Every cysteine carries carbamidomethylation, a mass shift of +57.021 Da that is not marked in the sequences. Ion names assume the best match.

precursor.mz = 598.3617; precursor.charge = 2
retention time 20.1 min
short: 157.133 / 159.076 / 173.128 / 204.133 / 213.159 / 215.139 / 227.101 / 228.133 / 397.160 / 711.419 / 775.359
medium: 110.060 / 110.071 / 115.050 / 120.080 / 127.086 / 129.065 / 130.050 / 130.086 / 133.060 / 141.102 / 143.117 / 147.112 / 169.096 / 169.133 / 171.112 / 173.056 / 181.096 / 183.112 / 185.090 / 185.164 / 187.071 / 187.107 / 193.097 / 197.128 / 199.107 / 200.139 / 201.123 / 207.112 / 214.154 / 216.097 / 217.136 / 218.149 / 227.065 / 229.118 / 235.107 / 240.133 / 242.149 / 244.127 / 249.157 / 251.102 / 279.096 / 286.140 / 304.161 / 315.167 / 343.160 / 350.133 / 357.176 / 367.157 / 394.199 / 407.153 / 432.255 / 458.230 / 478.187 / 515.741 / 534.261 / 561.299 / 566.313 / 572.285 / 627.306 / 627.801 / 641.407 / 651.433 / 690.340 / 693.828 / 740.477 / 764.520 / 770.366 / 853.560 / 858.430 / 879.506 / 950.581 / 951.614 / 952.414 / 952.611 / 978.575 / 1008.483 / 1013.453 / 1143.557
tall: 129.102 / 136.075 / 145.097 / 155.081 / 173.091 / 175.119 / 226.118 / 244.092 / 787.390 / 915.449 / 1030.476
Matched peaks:
mz,ion
218.15,y2 +KA
641.41,y6
740.48,y7 +V
853.56,y8 +I
115.05,b2 +GG
244.09,b3 +E
343.16,b4 +V
711.42,b7 +IVR
879.51,b9 +PA
978.58,b10 +V
200.14,y2-H2O
201.12,y2-NH3
216.10,a3
315.17,a4
950.58,a10
Proposed peptide: GGEVIVRPAVKA (0.90)
Modified residues: none
Error: +0.3 ppm
Explained intensity: 16%
Bonds covered: 8 of 11

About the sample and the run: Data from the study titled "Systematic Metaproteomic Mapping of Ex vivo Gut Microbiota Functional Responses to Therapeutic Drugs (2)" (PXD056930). Sample details: organism: human gut metagenome; material: feces (ex vivo cultured gut microbiota). For digestion, trypsin was used. Run on Orbitrap Exploris 480, fragmented with HCD.